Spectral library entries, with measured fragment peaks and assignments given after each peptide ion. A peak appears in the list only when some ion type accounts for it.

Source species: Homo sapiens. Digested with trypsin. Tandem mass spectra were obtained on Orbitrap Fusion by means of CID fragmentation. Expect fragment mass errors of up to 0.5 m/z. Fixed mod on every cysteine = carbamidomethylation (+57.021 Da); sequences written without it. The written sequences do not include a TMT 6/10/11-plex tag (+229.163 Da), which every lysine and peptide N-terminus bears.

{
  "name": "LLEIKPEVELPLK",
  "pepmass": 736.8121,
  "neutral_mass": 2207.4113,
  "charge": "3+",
  "mz": [755.8, 586.4, 528.4, 376.2, 699.4, 1153.7, 641.3, 585.2, 927.5, 587.4, 698.4, 343.3, 1154.6, 828.6],
  "ab": [1000, 733, 664, 634, 513, 359, 353, 283, 280, 241, 235, 219, 216, 177],
  "annotation": ["b9 2+ or y9 2+", "y3", "b5 2+", "y1", "y4", "y8", "b7 2+", "b3 or y11 3+", "y6", "y3 M+1", "b4", "b1", "y8 M+1", "y5"]
}
Estimated confidence: 0.99

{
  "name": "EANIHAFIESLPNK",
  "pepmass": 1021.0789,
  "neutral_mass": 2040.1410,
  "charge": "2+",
  "mz": [587.3, 1437.7, 588.3, 794.4, 865.4, 544.2, 787.4, 1436.7, 1254.6, 1176.6, 1125.6, 1247.7, 866.3, 916.4, 1384.8, 1324.6, 657.3, 1029.7, 795.4, 1126.6, 1454.8, 700.4, 629.4, 376.2, 1438.7, 545.2, 766.4, 701.5],
  "ab": [1000, 535, 431, 344, 311, 272, 251, 249, 244, 235, 227, 208, 207, 205, 203, 186, 185, 169, 166, 166, 112, 112, 109, 101, 94, 92, 72, 66],
  "annotation": ["y3", "b11-NH3", "y3 M+1", "b5", "b6", "b3", "y5", "b11-H2O", "b9", "y8", "b8", "y9", "b6 M+1", "y6", "y10", "b10-NH3", "b4", "y7", "b5 M+1", "b8 M+1", "b11", "y4", "a4", "y1", "b11-NH3 M+1", "b3 M+1", "a5", "y4 M+1"]
}
Estimated confidence: 0.99

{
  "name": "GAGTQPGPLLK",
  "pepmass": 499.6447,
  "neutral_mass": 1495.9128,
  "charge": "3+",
  "mz": [427.6, 376.3, 644.3, 561.7, 350.5, 489.3, 491.5, 505.1, 584.4, 377.2, 378.8, 756.4, 448.5, 699.4, 313.8],
  "ab": [1000, 667, 453, 429, 320, 299, 289, 241, 219, 212, 124, 106, 84, 80, 78],
  "annotation": ["y6 2+", "y1", "b5", "b10 2+", "y4 2+", "y2", "y7 2+", "b9 2+", "y3-H2O", "y1 M+1", "y5 2+", "y5", "b8 2+", "y4", "b5-H2O 2+"]
}
Estimated confidence: 0.99

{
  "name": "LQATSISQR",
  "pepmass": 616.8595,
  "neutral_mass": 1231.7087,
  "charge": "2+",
  "mz": [890.4, 607.9, 343.1, 843.4, 730.4, 471.2, 930.5, 1058.5, 762.4, 691.3, 542.2, 590.1, 891.3, 825.4, 1040.5, 1059.4, 643.2, 315.2, 873.4, 591.0, 912.6, 373.1],
  "ab": [1000, 792, 493, 388, 347, 307, 280, 266, 248, 226, 214, 175, 139, 136, 133, 120, 113, 90, 75, 72, 67, 66],
  "annotation": ["y8", "p-H2O 2+", "b1", "b6", "b5", "b2", "b7", "b8", "y7", "y6", "b3", "y5", "y8 M+1", "b6-H2O", "b8-H2O", "b8 M+1", "b4", "a1", "y8-NH3", "y5 M+1", "b7-H2O", "y3-NH3"]
}
Estimated confidence: 0.99

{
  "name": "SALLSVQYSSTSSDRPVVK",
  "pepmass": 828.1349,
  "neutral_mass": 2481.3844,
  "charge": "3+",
  "mz": [414.3, 935.2, 822.3, 991.7, 671.4, 1083.9, 501.2, 906.6, 614.4, 1004.8, 1054.4, 1655.8, 800.3, 1656.8, 891.6, 841.8, 701.4, 778.1, 376.2, 615.4, 1091.4, 928.5, 653.1, 475.4],
  "ab": [1000, 744, 670, 593, 568, 489, 472, 443, 436, 282, 272, 263, 261, 228, 228, 217, 217, 204, 189, 155, 154, 147, 129, 123],
  "annotation": ["y5 2+", "y15 2+", "p-H2O 3+", "y16 2+", "y4", "y18 2+", "b3", "b15 2+", "b4", "b17 2+", "b18 2+", "b14", "b6", "b14 M+1", "y14 2+", "y13 2+", "b5", "y12 2+", "y1", "b4 M+1", "b8", "b7", "y10 2+", "y2"]
}
Estimated confidence: 0.99